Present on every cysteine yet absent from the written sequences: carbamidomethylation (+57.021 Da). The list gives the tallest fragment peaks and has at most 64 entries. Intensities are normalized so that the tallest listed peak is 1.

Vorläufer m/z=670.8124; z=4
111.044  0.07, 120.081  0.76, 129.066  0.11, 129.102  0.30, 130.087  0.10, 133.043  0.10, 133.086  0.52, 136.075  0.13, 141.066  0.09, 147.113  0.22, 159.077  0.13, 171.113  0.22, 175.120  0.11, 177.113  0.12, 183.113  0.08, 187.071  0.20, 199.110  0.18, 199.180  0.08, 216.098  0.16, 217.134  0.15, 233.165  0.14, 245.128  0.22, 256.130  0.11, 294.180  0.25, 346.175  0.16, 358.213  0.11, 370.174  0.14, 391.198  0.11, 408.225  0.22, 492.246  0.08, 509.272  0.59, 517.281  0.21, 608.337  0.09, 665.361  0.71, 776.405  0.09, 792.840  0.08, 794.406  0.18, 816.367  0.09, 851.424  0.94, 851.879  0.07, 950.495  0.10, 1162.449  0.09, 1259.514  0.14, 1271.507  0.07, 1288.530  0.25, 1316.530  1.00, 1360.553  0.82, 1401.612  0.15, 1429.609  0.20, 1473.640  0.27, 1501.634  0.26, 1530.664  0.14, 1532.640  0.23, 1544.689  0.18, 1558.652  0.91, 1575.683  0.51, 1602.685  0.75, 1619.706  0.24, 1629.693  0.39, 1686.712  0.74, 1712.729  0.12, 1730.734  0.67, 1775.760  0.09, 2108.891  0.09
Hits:
#1 TPFILGFECAGEIEQVGEGVTNFK, carrying a calcium ion in place of two protons (+37.947 Da) at an undetermined site - good
Measured neutral mass: 2679.220 Da
Peak annotations: 120.08 is imm F, 129.07 is int. AG, 129.10 is y1-H2O, 130.09 is y1-NH3, 133.04 is imm C(cam), 147.11 is y1, 159.08 is int. GE-CO, 171.11 is a2, 187.07 is int. GE, 199.11 is b2, 216.10 is int. TN, 217.13 is int. PF-CO, 245.13 is int. PF, 294.18 is y2, 346.18 is b3, 358.21 is int. PFI, 391.20 is y3-NH3, 408.23 is y3, 492.25 is y4-NH3, 509.27 is y4, 608.34 is y5, 665.36 is y6, 794.41 is y7, 851.42 is y8, 950.50 is y9, 1360.55 is b12, 1473.64 is b13, 1544.69 is y14, 1602.69 is b14, 1712.73 is b15-H2O, 1730.73 is b15, 1775.76 is y16, 2108.89 is y19

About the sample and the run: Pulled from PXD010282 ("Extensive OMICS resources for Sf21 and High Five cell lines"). Organisms in this study: Spodoptera frugiperda and Trichoplusia ni. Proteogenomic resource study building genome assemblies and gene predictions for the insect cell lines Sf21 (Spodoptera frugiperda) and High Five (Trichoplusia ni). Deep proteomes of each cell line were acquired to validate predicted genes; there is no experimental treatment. The sample: strain: Sf21; material: cells; extract: tryptic peptides, high pH reversed-phase prefractionated; method: MaxQuant Andromeda peak list, HCD FTMS. Proteolysis: trypsin. Multiply charged fragments may be listed at their singly charged m/z, since the data were charge-deconvoluted.